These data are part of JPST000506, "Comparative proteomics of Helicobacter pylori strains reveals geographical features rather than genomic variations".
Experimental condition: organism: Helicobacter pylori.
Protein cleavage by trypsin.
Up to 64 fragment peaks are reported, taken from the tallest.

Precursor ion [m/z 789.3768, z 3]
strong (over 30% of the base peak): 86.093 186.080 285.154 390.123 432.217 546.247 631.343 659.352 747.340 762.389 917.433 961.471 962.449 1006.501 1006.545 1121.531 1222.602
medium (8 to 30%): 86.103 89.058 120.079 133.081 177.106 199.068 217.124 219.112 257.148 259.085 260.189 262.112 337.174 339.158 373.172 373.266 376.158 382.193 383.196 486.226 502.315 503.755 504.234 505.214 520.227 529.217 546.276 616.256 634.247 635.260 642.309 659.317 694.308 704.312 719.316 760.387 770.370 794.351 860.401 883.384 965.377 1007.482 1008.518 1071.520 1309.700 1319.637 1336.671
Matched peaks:
- y4, 502.315
- y8, 1006.545
- y10, 1222.602
- y11, 1336.671
- b3, 285.154
- b4, 432.217
- b5, 546.276
- b6, 659.352
- b8, 917.433
- y11-NH3, 1319.637
- b7-H2O, 770.370
- int PFME, 505.214
- int PFMEEL, 747.340
- immonium F, 120.079
Candidate sequences:
1. [+57.0215]-AGVFNIEELNTDPFMEELIK | 0.40